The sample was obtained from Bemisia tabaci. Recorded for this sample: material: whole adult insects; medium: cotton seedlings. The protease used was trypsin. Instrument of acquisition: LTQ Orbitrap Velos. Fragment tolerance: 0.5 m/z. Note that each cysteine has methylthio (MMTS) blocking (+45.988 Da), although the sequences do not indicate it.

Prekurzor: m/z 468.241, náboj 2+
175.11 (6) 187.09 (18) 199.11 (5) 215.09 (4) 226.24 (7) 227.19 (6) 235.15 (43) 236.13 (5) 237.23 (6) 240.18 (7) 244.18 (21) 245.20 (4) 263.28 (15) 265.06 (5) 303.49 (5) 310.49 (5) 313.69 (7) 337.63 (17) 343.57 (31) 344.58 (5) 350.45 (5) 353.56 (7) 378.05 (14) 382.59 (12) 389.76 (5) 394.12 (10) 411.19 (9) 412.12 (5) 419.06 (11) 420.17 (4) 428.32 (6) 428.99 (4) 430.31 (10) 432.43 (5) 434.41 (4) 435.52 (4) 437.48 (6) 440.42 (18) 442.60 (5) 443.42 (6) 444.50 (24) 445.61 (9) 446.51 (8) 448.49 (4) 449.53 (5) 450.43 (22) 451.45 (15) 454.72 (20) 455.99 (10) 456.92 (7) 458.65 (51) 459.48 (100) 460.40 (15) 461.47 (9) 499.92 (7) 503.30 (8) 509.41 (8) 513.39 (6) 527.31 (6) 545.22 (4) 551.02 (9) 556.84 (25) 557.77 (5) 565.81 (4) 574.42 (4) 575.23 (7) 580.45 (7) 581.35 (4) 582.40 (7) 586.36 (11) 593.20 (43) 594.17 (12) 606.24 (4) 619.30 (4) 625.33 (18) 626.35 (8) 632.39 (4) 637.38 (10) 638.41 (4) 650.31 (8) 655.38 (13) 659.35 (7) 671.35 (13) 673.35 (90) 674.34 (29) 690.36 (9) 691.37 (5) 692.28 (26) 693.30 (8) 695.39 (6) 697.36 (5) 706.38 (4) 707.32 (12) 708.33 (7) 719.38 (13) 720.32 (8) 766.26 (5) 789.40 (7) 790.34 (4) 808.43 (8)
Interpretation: CLSKDVPK [90%]
Elemental formula: C39H70N10O12S2
Calculated monoisotopic mass: 934.4616 Da
Matched intensity: 36%
Bond coverage: 5 of 7
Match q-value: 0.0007
Protein match: Mitochondrial-processing peptidase subunit beta (BEMITA_LOCUS2702, A0A9P0C9D3)
Precursor neutral mass: 934.467 Da
Peak annotations: {"235.15": "a2", "244.18": "y2", "263.28": "b2", "343.57": "y3", "459.48": "p-18^2+", "575.23": "b5-18", "586.36": "y5", "593.20": "b5", "594.17": "b5 isotope", "655.38": "y6-18", "673.35": "y6", "692.28": "b6", "693.30": "b6 isotope", "789.40": "b7", "790.34": "b7 isotope"}